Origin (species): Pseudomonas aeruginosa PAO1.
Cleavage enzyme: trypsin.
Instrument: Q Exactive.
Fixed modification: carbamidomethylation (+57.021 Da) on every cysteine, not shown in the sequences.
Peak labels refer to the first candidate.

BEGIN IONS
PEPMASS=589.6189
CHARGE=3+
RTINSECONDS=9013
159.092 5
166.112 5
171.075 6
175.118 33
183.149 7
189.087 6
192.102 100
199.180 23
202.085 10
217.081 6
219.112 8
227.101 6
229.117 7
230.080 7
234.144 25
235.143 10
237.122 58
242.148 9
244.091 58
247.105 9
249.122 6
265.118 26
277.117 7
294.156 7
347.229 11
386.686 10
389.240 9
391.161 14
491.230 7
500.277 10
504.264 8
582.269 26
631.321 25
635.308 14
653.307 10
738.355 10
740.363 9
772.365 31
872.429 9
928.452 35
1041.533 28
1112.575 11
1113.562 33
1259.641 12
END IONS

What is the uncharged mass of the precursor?
1765.835 Da; that is (m/z − 1.00728) times 3.

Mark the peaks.
389.24 = y3 +LEK; 504.26 = y4 +D; 635.31 = y5 +M; 772.37 = y6 +H; 386.69 = y6++; 928.45 = y8 +GV; 1041.53 = y9 +L; 1112.58 = y10 +A; 1259.64 = y11 +F; 265.12 = b2 +YT; 247.11 = b2-H2O; 237.12 = a2; 242.15 = int(ALG); 294.16 = int(GVH); 391.16 = int(DQF)

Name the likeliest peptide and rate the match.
{"YTDQFALGVHMDLEK": "99%"}